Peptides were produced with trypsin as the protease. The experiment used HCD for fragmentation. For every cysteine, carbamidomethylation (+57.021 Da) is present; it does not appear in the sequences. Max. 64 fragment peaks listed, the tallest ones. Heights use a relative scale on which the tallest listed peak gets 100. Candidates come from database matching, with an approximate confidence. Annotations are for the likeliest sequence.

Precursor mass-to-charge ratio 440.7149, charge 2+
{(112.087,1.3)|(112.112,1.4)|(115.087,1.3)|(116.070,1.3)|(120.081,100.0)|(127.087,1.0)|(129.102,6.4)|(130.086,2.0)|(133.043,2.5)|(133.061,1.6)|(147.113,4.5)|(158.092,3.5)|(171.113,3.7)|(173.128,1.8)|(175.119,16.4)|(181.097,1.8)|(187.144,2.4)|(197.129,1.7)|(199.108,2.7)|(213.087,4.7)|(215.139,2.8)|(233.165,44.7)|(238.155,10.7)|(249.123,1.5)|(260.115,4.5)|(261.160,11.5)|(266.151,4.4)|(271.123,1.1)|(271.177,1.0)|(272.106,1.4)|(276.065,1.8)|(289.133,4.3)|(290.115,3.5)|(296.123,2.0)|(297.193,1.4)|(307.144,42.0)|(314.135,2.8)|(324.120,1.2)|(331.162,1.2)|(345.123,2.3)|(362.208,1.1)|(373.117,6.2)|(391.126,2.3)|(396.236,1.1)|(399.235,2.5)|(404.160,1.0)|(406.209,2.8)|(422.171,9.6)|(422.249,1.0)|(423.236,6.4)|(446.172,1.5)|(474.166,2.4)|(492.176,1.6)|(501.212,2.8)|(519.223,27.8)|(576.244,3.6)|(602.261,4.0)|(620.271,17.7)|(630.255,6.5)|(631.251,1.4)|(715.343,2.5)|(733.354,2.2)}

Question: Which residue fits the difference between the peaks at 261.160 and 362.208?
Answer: Subtraction gives 101.048, which matches the residue mass of threonine (T) (101.048).

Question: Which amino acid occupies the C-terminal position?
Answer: Lysine (K)

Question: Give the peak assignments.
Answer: 147.113 = y_1 +K; 307.144 = y_2 +C; 422.171 = y_3 +D; 519.223 = y_4 +P; 260.115 = y_4++; 620.271 = y_5 +T; 733.354 = y_6 +L; 261.160 = b_2 +FL; 362.208 = b_3 +T; 129.102 = y_1-H2O; 130.086 = y_1-NH3; 289.133 = y_2-H2O; 290.115 = y_2-NH3; 404.160 = y_3-H2O; 501.212 = y_4-H2O; 602.261 = y_5-H2O; 715.343 = y_6-H2O; 233.165 = a_2; 171.113 = int TP-CO; 181.097 = int TP-H2O; 187.144 = int LT-CO; 197.129 = int LT-H2O; 199.108 = int TP; 213.087 = int PD; 215.139 = int LT; 276.065 = int DC; 296.123 = int TPD-H2O; 314.135 = int TPD; 373.117 = int PDC; 474.166 = int TPDC; 120.081 = imm F; 133.043 = imm C(cam)

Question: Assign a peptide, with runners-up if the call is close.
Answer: FLTPDCK (prob. 99%)